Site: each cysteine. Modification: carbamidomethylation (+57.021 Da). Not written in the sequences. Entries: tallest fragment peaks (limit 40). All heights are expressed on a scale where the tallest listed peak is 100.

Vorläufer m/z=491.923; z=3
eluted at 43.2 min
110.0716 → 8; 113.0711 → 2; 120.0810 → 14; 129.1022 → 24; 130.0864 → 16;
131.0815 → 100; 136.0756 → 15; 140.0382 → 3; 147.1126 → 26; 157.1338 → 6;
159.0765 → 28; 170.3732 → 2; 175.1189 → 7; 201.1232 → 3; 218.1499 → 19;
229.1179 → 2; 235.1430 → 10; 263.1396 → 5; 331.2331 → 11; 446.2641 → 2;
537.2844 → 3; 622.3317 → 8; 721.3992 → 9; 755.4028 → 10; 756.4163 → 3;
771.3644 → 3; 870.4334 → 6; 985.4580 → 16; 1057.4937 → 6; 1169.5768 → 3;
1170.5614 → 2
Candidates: {"SADDLRAEAVDIAK": 0.90}
PTMs: none; Formula: C61H104N18O24; Observed mass: 1472.747 Da; Residues whose order the peaks leave open: S1-A2, D3-V10
Peak identities: {"y1-H2O": 129.1022, "y1-NH3": 130.0864, "a2": 131.0815, "y1": 147.1126, "b2": 159.0765, "y2-NH3": 201.1232, "y2": 218.1499, "int. DL": 229.1179, "y3": 331.2331, "y4": 446.2641}

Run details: The biological material was derived from Microbacterium sp. Sample details: strain: HG3. Peptides were produced with trypsin as the protease. Acquired on Q Exactive HF.